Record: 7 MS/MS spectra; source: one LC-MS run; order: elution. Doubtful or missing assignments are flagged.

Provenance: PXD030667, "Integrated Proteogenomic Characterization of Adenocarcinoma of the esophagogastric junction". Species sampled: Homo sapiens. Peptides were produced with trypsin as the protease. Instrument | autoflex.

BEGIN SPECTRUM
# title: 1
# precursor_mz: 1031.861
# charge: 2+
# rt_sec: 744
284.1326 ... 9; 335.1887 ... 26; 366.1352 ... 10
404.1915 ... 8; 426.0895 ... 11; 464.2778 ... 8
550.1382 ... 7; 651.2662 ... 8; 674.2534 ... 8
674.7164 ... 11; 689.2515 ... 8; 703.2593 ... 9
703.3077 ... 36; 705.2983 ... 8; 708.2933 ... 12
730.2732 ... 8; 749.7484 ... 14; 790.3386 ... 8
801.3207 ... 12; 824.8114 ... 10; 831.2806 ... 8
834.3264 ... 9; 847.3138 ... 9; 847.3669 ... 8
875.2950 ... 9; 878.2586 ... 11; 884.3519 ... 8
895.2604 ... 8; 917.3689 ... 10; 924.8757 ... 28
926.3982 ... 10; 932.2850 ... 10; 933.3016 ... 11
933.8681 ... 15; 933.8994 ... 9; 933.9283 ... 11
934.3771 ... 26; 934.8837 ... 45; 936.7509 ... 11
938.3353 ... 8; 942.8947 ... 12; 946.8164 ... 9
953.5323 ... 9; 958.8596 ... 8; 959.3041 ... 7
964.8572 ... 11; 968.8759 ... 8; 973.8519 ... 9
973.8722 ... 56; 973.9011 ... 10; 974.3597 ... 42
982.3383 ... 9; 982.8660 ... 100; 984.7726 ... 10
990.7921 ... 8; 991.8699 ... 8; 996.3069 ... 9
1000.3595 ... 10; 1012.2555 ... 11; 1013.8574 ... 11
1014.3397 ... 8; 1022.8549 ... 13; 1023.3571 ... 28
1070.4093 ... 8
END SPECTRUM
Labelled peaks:
m/z 335.1887: y3
m/z 703.3077: b6
m/z 708.2933: y6
m/z 790.3386: b7
m/z 847.3669: b8
m/z 875.2950: y7
m/z 934.3771: b9
m/z 982.3383: y17++
m/z 982.8660: precursor-H3PO4++
m/z 1022.8549: precursor-H2O++
m/z 1023.3571: precursor-NH3++
Sequence: VTSDYHSGSS(+79.97)SS(+79.97)DEETSK
Match confidence: 30%
Close rivals: VTSDYHSGSSS(+79.97)S(+79.97)DEETSK [25%]; VTSDYHSGSS(+79.97)S(+79.97)SDEETSK [10%]; VTSDYHSGS(+79.97)SSS(+79.97)DEETSK [10%]
These differ only in where the modification sits.

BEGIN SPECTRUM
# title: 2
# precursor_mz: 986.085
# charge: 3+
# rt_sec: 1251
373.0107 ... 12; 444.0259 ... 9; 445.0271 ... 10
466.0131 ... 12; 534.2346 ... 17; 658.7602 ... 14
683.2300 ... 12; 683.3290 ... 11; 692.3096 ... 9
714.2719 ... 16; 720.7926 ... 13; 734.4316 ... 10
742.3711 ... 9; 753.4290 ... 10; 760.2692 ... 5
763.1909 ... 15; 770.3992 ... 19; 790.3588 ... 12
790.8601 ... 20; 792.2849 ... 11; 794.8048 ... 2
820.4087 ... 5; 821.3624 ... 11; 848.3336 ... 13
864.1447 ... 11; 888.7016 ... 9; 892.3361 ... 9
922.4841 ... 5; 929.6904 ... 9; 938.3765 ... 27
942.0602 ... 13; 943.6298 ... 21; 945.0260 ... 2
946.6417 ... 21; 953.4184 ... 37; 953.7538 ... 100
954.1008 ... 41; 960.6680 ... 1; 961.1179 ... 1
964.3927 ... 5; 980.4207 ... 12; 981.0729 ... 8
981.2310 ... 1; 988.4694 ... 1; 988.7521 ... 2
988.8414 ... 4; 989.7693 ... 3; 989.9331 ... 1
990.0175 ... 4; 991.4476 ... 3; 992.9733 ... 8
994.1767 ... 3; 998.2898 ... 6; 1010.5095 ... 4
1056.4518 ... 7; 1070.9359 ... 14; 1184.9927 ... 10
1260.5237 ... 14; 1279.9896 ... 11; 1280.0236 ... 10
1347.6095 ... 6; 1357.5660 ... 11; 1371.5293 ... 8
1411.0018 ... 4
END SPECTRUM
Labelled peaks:
m/z 534.2346: y4
m/z 658.7602: y11++
m/z 692.3096: y6
m/z 714.2719: y12-H2O++
m/z 734.4316: b7-H2O
m/z 820.4087: y7
m/z 953.4184: precursor-H3PO4+++
m/z 953.7538: precursor-H3PO4+++ M+1
m/z 980.4207: precursor-NH3+++
m/z 1010.5095: b9
m/z 1280.0236: y21++
m/z 1347.6095: y12-H3PO4
Sequence: VVQAPKEEEEDEQEAS(+79.97)EEKASEEEK
Match confidence: 85%
Close rivals: none found
Calculated mass: 2955.2394 Da | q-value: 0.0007 | Protein's organism: Homo sapiens

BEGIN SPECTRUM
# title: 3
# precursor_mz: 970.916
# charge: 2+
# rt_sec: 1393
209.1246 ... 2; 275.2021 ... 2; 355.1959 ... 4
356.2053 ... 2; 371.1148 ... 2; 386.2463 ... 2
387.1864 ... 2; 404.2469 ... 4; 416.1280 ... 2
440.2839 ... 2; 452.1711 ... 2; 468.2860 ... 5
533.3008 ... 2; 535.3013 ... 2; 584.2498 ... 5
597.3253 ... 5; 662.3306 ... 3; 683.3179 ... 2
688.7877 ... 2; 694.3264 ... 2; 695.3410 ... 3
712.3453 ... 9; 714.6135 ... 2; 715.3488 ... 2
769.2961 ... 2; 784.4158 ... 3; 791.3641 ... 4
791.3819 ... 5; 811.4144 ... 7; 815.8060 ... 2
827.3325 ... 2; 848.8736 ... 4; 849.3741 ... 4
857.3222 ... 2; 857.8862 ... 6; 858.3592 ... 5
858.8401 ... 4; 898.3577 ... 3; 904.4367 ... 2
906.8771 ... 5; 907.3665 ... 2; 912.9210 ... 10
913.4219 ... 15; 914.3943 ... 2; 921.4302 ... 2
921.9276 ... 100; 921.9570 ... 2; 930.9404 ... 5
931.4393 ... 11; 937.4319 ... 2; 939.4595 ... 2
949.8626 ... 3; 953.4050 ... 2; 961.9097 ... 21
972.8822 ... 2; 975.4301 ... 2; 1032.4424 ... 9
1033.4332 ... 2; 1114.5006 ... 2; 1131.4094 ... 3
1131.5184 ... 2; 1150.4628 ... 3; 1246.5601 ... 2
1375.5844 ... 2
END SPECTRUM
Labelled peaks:
m/z 356.2053: a3
m/z 387.1864: internal DASL
m/z 533.3008: y5
m/z 662.3306: y6
m/z 791.3819: y7
m/z 848.8736: b15-H3PO4++
m/z 849.3741: b15-H3PO4++ M+1
m/z 907.3665: b7
m/z 921.9276: precursor-H3PO4++
m/z 961.9097: precursor-H2O++
m/z 1114.5006: y10-NH3
m/z 1131.5184: y10
Sequence: VHFC(+57.02)S(+79.97)VPENEEDASLK
Match confidence: 90%
Close rivals: none found
Calculated mass: 1939.8023 Da | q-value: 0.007 | Protein's organism: Homo sapiens

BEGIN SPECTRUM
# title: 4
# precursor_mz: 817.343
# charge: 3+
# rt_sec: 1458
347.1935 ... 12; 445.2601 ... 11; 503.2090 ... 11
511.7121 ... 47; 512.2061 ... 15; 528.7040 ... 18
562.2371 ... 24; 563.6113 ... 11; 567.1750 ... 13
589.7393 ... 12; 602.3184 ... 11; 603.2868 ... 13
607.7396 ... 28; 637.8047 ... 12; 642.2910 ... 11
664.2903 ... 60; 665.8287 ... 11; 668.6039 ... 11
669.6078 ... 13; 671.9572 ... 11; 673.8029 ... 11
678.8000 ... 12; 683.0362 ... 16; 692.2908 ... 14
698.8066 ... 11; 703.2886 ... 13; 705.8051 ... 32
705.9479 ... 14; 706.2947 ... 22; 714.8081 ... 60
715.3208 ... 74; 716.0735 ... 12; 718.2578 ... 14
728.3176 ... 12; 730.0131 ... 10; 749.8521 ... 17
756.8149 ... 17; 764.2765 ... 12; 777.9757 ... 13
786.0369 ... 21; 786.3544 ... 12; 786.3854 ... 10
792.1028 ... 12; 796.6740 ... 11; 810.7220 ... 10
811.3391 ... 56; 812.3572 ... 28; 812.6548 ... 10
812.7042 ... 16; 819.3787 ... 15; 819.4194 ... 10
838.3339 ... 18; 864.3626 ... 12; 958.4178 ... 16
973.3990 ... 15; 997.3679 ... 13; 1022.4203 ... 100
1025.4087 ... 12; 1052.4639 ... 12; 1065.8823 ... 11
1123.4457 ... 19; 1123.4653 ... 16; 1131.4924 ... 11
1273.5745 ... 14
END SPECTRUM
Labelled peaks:
m/z 503.2090: y9-NH3++
m/z 511.7121: y9++
m/z 528.7040: b8++
m/z 562.2371: y10++
m/z 607.7396: b10++
m/z 664.2903: b11++
m/z 665.8287: b12-H3PO4++
m/z 705.8051: b12-H2O++
m/z 706.2947: y6-NH3
m/z 714.8081: b12++
m/z 811.3391: precursor-H2O+++
m/z 838.3339: y7
m/z 864.3626: b15++
m/z 958.4178: y9-CH4SO
m/z 1022.4203: y9
m/z 1123.4653: y10
Sequence: KRSS(+79.97)EC(+57.02)LDGTLTPSDGQSM(+15.99)ER
Match confidence: 45%
Close rivals: KRS(+79.97)SEC(+57.02)LDGTLTPSDGQSM(+15.99)ER [40%]
These differ only in where the modification sits.
Protein's organism: Homo sapiens

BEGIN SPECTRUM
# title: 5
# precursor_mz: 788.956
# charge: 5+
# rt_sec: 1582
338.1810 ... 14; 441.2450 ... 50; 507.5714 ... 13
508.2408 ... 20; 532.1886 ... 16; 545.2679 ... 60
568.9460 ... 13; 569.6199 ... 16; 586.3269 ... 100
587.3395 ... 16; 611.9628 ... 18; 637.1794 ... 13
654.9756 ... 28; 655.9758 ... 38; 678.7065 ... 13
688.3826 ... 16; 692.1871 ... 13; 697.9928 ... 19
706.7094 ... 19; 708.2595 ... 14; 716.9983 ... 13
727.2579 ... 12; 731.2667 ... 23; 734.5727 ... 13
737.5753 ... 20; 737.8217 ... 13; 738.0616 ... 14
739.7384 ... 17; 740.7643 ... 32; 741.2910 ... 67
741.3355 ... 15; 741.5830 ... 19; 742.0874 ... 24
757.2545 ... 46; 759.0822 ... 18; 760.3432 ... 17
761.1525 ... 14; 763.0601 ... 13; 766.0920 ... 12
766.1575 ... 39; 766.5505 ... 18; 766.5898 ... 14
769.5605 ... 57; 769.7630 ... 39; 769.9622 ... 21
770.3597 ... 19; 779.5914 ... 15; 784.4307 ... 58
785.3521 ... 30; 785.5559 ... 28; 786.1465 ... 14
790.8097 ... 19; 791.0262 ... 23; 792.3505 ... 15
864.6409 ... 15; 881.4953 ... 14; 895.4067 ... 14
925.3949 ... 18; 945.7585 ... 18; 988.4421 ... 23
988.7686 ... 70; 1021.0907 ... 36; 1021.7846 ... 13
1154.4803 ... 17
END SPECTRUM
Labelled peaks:
m/z 338.1810: internal SHL
m/z 441.2450: y8++
m/z 507.5714: b13+++
m/z 545.2679: b14+++
m/z 568.9460: b15+++
m/z 586.3269: y5
m/z 611.9628: b16+++
m/z 654.9756: b17+++
m/z 697.9928: b18+++
m/z 716.9983: b19+++
m/z 784.4307: y7
m/z 785.3521: precursor-H2O^5
m/z 785.5559: precursor-NH3^5
m/z 881.4953: y8
m/z 925.3949: y16++
m/z 1154.4803: y20++
Sequence: NRPGLSYHYAHSHLAEEEGEDKEDS(+79.97)QPPTPVSQR
Match confidence: 45%
Close rivals: NRPGLSY(+79.97)HYAHSHLAEEEGEDKEDSQPPTPVSQR [20%]; NRPGLSYHY(+79.97)AHSHLAEEEGEDKEDSQPPTPVSQR [15%]; NRPGLS(+79.97)YHYAHSHLAEEEGEDKEDSQPPTPVSQR [5%]
These differ only in where the modification sits.
Protein's organism: Homo sapiens

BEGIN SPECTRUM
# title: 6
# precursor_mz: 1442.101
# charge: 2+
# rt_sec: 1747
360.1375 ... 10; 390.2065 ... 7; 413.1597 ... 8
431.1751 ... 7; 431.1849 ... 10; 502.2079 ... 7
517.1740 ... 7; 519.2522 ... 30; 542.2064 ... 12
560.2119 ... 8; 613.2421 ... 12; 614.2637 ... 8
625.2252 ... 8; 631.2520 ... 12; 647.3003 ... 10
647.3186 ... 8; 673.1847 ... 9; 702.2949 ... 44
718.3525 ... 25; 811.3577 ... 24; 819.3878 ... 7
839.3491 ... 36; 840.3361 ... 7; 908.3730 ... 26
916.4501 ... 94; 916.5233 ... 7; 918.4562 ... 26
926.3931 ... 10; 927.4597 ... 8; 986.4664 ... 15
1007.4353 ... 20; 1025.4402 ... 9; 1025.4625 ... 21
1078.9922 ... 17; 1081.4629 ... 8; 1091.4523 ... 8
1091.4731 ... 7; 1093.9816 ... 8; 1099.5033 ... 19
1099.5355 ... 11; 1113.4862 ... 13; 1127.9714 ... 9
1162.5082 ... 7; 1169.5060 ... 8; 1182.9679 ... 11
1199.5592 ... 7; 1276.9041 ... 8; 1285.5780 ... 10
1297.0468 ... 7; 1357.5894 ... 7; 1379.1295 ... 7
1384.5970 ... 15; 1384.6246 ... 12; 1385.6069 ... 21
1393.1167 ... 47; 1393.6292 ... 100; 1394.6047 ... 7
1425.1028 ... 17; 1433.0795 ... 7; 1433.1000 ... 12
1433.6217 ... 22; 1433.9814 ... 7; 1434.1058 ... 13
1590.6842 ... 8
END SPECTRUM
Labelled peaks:
m/z 360.1375: internal ETE
m/z 390.2065: y3
m/z 413.1597: b4-H2O
m/z 431.1751: b4
m/z 519.2522: y4
m/z 542.2064: b5-H2O
m/z 560.2119: b5
m/z 613.2421: b6-H2O
m/z 631.2520: b6
m/z 647.3186: y5
m/z 702.2949: b7
m/z 718.3525: y6
m/z 811.3577: a8
m/z 819.3878: y7
m/z 839.3491: b8
m/z 908.3730: b9-H2O
m/z 916.4501: y8
m/z 926.3931: b9
m/z 1007.4353: b10-H2O
m/z 1025.4625: b10
m/z 1091.4731: y19++
m/z 1099.5033: y10-H3PO4
m/z 1162.5082: y21++
m/z 1182.9679: b22++
m/z 1357.5894: y25-H3PO4++
m/z 1393.1167: precursor-H3PO4++
m/z 1393.6292: precursor-H3PO4++ M+1
m/z 1433.1000: precursor-H2O++
m/z 1433.6217: precursor-NH3++
Sequence: AETEEAAHSVSQEMSVNS(+79.97)PTAQESQR
Match confidence: 80%
Close rivals: AETEEAAHSVSQEMS(+79.97)VNSPTAQESQR [10%]; AETEEAAHSVS(+79.97)QEMSVNSPTAQESQR [10%]
These differ only in where the modification sits.
Protein's organism: Homo sapiens

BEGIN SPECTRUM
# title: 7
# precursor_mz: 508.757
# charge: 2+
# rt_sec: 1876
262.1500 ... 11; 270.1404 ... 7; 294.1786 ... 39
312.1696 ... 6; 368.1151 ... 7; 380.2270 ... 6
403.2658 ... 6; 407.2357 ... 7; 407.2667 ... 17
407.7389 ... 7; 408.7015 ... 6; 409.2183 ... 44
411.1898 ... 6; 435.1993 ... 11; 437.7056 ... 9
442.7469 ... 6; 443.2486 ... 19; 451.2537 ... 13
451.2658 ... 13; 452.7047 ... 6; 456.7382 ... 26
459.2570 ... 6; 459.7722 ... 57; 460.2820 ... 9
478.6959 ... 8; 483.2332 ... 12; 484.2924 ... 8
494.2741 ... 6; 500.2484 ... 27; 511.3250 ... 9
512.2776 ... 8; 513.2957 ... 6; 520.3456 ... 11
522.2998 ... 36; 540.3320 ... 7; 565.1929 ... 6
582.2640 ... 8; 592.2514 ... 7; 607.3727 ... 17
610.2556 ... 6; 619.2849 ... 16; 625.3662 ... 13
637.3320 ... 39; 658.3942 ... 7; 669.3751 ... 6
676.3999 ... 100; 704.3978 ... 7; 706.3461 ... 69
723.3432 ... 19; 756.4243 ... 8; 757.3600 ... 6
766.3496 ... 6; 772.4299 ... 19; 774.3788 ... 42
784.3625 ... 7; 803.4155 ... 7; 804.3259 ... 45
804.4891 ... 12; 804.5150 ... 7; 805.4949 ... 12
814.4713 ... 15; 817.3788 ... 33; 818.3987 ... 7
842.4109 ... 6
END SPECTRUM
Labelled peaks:
m/z 294.1786: y2
m/z 312.1696: b3-H3PO4
m/z 407.2667: y3
m/z 459.7722: precursor-H3PO4++
m/z 500.2484: precursor-NH3++
m/z 512.2776: b5-H3PO4
m/z 520.3456: y4
m/z 582.2640: a5
m/z 592.2514: b5-H2O
m/z 607.3727: y5
m/z 610.2556: b5
m/z 625.3662: b6-H3PO4
m/z 676.3999: y6-H3PO4
m/z 723.3432: b6
m/z 757.3600: y6-NH3
m/z 772.4299: b7-H3PO4
m/z 774.3788: y6
m/z 804.4891: y7-H3PO4
m/z 805.4949: y7-H3PO4 M+1
Sequence: NKS(+79.97)SLLFK
Match confidence: 95%
Close rivals: none found
Calculated mass: 1015.5103 Da | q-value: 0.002 | Protein's organism: Homo sapiens